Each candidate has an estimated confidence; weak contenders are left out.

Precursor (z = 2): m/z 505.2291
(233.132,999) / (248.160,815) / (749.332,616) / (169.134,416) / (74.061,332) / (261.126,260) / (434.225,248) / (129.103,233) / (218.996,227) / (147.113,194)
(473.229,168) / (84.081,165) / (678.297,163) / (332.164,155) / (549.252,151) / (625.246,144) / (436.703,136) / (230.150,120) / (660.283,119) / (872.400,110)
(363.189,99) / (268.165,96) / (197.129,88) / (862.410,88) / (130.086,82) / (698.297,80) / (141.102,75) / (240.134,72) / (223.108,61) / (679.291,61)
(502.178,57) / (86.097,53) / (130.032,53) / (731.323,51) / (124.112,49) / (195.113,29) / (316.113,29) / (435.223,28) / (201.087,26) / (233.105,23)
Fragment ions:
  147.11 y1 +K
  248.16 y2 +T
  363.19 y3 +D
  434.23 y4 +A
  549.25 y5 +D
  678.30 y6 +E
  749.33 y7 +A
  862.41 y8 +L
  261.13 b2 +M(+15.99)L
  332.16 b3 +A
  129.10 y1-H2O
  130.09 y1-NH3
  230.15 y2-H2O
  660.28 y6-H2O
  731.32 y7-H2O
  197.13 b2-CH4SO
  268.17 b3-CH4SO
  698.30 b7-CH4SO
  233.13 a2
  473.23 p-CH4SO^2
  201.09 int AE
  316.11 int AED
  74.06 T immonium
  84.08 K-NH3 immonium
  86.10 L/I immonium
Best match: M(+15.99)LAEDADTK, 99%
Modified residues: oxidation on M1
Monoisotopic mass: 1008.4434 Da
Protein's organism: Drosophila melanogaster
Precursor neutral mass: 1008.444 Da

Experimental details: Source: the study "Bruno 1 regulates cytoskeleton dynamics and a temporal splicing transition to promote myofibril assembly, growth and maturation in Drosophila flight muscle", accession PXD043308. Source species: Drosophila melanogaster. Experimental condition: material: flight muscle. Digestion protease: trypsin. The peptide ions were fragmented by HCD; the mass spectrometer was Q Exactive HF.